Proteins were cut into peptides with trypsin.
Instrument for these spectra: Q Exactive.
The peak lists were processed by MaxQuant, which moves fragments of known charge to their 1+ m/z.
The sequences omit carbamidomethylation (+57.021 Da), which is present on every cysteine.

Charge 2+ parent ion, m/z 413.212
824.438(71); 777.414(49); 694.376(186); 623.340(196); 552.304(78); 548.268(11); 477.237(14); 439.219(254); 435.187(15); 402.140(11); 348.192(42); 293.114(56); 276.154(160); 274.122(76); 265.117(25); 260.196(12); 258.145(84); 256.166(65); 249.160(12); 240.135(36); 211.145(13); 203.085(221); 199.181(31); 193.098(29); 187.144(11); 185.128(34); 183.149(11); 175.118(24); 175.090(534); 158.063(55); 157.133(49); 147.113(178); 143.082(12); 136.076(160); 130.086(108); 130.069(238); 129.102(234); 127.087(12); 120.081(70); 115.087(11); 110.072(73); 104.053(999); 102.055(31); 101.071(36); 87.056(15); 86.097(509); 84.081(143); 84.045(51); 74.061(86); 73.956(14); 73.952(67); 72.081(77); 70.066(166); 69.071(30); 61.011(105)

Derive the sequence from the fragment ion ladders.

The precursor at m/z 413.212, charge 2+, has a neutral mass of 824.409 Da.

y series | from C-terminus | start H2O + H+ (19.018):
y1 147.113: +128.095 = K
y2 276.154: +129.041 = E
y3 439.219: +163.065 = Y
y4 552.304: +113.085 = L/I
y5 623.340: +71.036 = A
y6 694.376: +71.036 = A
Gap between the last y ion and the whole peptide (MH+): 131.04 = M

b ions in order from the N-terminus, measured from a proton (1.007):
b2 203.085: +202.078 = perhaps A + M, or D + S, or T + T (order unknown)
b3 274.122: +71.037 = A

The spectrum matches MAAIYEK, whose calculated mass is 824.410 Da. These steps cannot tell L from I.

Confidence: 99%
Fragment annotation:
84.045  immonium E-H2O
84.081  immonium K-NH3
86.097  immonium L/I
102.055  immonium E
104.053  immonium M
115.087  int. AA-CO
129.102  y1-H2O
130.086  y1-NH3
136.076  immonium Y
143.082  int. AA
147.113  y1
157.133  int. AI-CO
175.090  a2
185.128  int. AI
203.085  b2
256.166  int. AAI
258.145  y2-H2O
265.117  int. YE-CO
274.122  b3
276.154  y2
293.114  int. YE
348.192  int. AIY
439.219  y3
477.237  int. AIYE
552.304  y4
623.340  y5
694.376  y6